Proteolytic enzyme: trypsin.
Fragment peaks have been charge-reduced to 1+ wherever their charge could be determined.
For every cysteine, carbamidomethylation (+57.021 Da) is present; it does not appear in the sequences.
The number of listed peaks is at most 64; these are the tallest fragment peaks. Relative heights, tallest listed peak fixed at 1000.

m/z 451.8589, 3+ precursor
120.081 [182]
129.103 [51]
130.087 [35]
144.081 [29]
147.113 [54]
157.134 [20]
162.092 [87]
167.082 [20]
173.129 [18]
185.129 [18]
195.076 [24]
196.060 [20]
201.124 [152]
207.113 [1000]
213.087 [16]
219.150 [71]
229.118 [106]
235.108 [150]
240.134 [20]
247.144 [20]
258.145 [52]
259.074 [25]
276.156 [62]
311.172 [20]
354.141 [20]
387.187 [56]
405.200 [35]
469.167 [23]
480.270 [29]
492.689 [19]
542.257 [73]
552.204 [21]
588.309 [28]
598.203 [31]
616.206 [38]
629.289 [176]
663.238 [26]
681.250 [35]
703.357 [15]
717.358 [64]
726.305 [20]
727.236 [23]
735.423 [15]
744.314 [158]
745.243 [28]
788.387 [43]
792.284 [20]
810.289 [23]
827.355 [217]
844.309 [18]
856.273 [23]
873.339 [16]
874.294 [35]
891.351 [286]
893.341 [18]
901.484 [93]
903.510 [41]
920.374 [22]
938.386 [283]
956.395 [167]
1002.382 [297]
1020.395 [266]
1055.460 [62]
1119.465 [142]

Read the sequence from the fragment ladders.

The precursor at m/z 451.8589, charge 3+, has a neutral mass of 1352.555 Da.

y ions, from the C-terminus, starting at water plus a proton (19.018):
y1 147.113: +128.095 = K
y2 276.156: +129.043 = E
y3 405.200: +129.044 = E
y4 542.257: +137.057 = H
y5 629.289: +87.032 = S
y6 744.314: +115.025 = D
y7 891.351: +147.037 = M(+15.99)
y8 1020.395: +129.044 = E
y9 1119.465: +99.070 = V
End of the y ladder to MH+: 234.10 = possibly A + Y, or F + S, or H + P

Together the steps give (234.10 Da)VEM(+15.99)DSHEEK, with each open stretch written as its mass.

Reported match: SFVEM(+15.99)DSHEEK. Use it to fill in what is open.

Gap 234.10 -> SF (234.100)
Its calculated mass is 1352.555 Da, and the precursor gives 1352.555.

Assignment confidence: 0.99
Peak identities:
120.081	imm F
129.103	y1-H2O
130.087	y1-NH3
147.113	y1
201.124	VE-CO internal
207.113	a2
219.150	FV-CO internal
229.118	VE internal
235.108	b2
247.144	FV internal
258.145	y2-H2O
276.156	y2
354.141	SHE internal
387.187	y3-H2O
405.200	y3
469.167	DSHE internal
542.257	y4
629.289	y5
726.305	y6-H2O
744.314	y6
827.355	y7-CH4SO
873.339	y7-H2O
891.351	y7
956.395	y8-CH4SO
1002.382	y8-H2O
1020.395	y8
1055.460	y9-CH4SO
1119.465	y9